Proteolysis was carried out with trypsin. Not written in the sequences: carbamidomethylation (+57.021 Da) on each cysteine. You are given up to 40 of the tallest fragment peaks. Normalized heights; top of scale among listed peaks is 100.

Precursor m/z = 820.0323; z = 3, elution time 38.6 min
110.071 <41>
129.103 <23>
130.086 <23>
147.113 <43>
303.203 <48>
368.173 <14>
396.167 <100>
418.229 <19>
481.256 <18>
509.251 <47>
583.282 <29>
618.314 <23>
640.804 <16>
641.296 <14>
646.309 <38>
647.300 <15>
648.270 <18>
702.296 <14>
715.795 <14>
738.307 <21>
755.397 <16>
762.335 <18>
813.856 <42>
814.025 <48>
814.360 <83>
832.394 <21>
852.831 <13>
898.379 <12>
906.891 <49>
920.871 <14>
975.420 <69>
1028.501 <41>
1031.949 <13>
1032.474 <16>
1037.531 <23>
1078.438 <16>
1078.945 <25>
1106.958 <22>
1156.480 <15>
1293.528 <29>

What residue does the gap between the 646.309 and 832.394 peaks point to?
The interval measures 186.085 and matches tryptophan (W), residue mass 186.079.

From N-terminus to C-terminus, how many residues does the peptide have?
22 residues long.

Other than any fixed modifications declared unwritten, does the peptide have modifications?
Reportable modification: yes; cyclisation to pyroglutamate on the N-terminus.

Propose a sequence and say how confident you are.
{"(pyro)-QFHLHWGSSDDHGSEHTVDGVK": "very strong"}

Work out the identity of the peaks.
110.071: imm H
129.103: y1-H2O
130.086: y1-NH3
147.113: y1
303.203: y3
368.173: a3
396.167: b3
418.229: y4
481.256: a4
509.251: b4
583.282: y11++
618.314: a5
640.804: y12++
646.309: b5
715.795: b12++
755.397: y7
813.856: y16++
814.025: precursor-H2O+++
814.360: precursor-NH3+++
832.394: b6
898.379: y17-NH3++
906.891: y17++
920.871: b16++
975.420: y18++
1028.501: y10
1078.438: b19++
1078.945: b19++ isotope
1106.958: b20++
1156.480: b21++
1293.528: b11

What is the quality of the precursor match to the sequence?
The calculated m/z is 820.0317, so the error is +0.7 ppm.

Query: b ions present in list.
b3, b4, b5, b6, b11, b12, b16, b19, b20 and b21.